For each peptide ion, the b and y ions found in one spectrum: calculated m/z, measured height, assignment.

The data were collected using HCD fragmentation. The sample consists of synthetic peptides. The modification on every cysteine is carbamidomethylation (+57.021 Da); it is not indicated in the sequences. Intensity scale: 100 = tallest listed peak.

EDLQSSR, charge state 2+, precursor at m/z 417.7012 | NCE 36
175.12 / 100 = y1
262.15 / 8 = y2
349.18 / 56 = y3
477.24 / 55 = y4
590.33 / 25 = y5

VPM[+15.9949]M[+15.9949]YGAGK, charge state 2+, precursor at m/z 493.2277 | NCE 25
147.11 / 1 = y1
197.13 / 3 = b2
204.13 / 2 = y2
275.17 / 1 = y3
332.19 / 1 = y4
344.16 / 1 = b3
395.17 / 4 = y7^2
443.69 / 100 = y8^2
491.20 / 1 = b4
495.26 / 1 = y5
642.29 / 1 = y6
654.26 / 1 = b5
711.28 / 1 = b6
782.32 / 1 = b7
789.33 / 6 = y7
839.34 / 1 = b8
886.38 / 4 = y8

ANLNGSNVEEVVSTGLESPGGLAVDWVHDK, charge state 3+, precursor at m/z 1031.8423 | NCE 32
186.09 / 100 = b2
262.14 / 10 = y2
299.17 / 15 = b3
399.20 / 42 = y3
413.21 / 7 = b4
470.24 / 10 = b5
498.27 / 17 = y4
647.33 / 36 = y12^2
684.35 / 38 = y5
690.85 / 14 = y13^2
770.38 / 8 = b8
799.37 / 38 = y6
898.44 / 27 = y7
899.42 / 14 = b9
934.46 / 6 = y18^2
969.48 / 30 = y8
984.00 / 7 = y19^2
1028.46 / 11 = b10
1033.53 / 6 = y20^2
1139.58 / 12 = y10
1162.57 / 9 = y22^2
1196.61 / 18 = y11
1293.66 / 85 = y12
1341.16 / 7 = y26^2
1380.69 / 38 = y13
1509.73 / 12 = y14
1511.74 / 5 = y29^2
1622.82 / 8 = y15
1679.84 / 12 = y16
1780.89 / 6 = y17
1867.92 / 9 = y18

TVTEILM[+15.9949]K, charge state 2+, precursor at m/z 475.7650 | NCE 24
147.11 / 7 = y1
201.12 / 58 = b2
294.15 / 4 = y2
302.17 / 5 = b3
375.71 / 13 = y6^2
407.23 / 6 = y3
425.24 / 3 = y7^2
431.21 / 3 = b4
520.32 / 6 = y4
649.36 / 9 = y5
750.41 / 100 = y6
849.48 / 1 = y7